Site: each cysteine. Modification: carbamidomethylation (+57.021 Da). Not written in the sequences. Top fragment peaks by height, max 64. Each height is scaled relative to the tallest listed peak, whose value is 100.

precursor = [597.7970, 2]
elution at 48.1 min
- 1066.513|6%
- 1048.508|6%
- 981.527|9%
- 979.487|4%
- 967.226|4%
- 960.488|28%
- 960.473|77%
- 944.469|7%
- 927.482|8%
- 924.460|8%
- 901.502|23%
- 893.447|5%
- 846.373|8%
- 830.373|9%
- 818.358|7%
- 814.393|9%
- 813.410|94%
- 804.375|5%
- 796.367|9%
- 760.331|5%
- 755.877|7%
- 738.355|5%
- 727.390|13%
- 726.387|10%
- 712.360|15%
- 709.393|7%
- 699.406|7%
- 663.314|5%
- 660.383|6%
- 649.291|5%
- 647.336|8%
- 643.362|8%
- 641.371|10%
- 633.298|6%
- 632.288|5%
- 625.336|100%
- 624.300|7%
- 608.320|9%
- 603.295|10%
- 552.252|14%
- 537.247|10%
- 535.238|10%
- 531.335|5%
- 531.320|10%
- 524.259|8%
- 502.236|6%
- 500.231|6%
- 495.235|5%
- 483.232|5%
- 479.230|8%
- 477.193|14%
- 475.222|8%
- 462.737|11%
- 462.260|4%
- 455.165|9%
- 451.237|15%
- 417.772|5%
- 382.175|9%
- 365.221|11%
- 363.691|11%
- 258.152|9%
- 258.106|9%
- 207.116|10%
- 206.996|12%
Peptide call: AYFSTPYAFK (98%)
Elemental formula: C60H79N11O15; Calculated monoisotopic mass: 1193.5757 Da; Explained intensity: 40%; Backbone bonds with an ion: 5 of 9; Protein: Uncharacterized protein (CHLRE_16g683150v5, A8IS53); Protein positions: 145-154; Species: Chlamydomonas reinhardtii; Observed mass: 1193.579 Da
Annotated peaks:
- 1066.513|6% (unassigned)
- 1048.508|6% (unassigned)
- 981.527|9% (unassigned)
- 979.487|4% (unassigned)
- 967.226|4% (unassigned)
- 960.488|28% (y8)
- 960.473|77% (unassigned)
- 944.469|7% (unassigned)
- 927.482|8% (unassigned)
- 924.460|8% (unassigned)
- 901.502|23% (unassigned)
- 893.447|5% (unassigned)
- 846.373|8% (unassigned)
- 830.373|9% (b7)
- 818.358|7% (unassigned)
- 814.393|9% (unassigned)
- 813.410|94% (y7)
- 804.375|5% (unassigned)
- 796.367|9% (unassigned)
- 760.331|5% (unassigned)
- 755.877|7% (unassigned)
- 738.355|5% (unassigned)
- 727.390|13% (unassigned)
- 726.387|10% (y6)
- 712.360|15% (unassigned)
- 709.393|7% (unassigned)
- 699.406|7% (unassigned)
- 663.314|5% (unassigned)
- 660.383|6% (unassigned)
- 649.291|5% (b6-H2O)
- 647.336|8% (unassigned)
- 643.362|8% (unassigned)
- 641.371|10% (unassigned)
- 633.298|6% (unassigned)
- 632.288|5% (unassigned)
- 625.336|100% (y5)
- 624.300|7% (unassigned)
- 608.320|9% (y5-NH3)
- 603.295|10% (unassigned)
- 552.252|14% (b5-H2O)
- 537.247|10% (unassigned)
- 535.238|10% (unassigned)
- 531.335|5% (unassigned)
- 531.320|10% (unassigned)
- 524.259|8% (unassigned)
- 502.236|6% (unassigned)
- 500.231|6% (unassigned)
- 495.235|5% (unassigned)
- 483.232|5% (unassigned)
- 479.230|8% (int PYAF)
- 477.193|14% (unassigned)
- 475.222|8% (unassigned)
- 462.737|11% (unassigned)
- 462.260|4% (unassigned)
- 455.165|9% (unassigned)
- 451.237|15% (unassigned)
- 417.772|5% (unassigned)
- 382.175|9% (b3)
- 365.221|11% (y3)
- 363.691|11% (y6 2+)
- 258.152|9% (unassigned)
- 258.106|9% (unassigned)
- 207.116|10% (a2)
- 206.996|12% (unassigned)

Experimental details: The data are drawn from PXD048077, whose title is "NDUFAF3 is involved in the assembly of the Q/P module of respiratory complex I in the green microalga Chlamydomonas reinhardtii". The specimen is from Chlamydomonas reinhardtii. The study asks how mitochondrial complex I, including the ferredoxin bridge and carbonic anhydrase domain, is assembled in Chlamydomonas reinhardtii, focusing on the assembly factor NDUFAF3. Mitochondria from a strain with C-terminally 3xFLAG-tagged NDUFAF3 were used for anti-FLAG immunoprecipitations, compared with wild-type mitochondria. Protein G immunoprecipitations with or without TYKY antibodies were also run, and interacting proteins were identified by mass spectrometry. Peptides were produced with trypsin as the protease. Analysis was carried out on Q Exactive.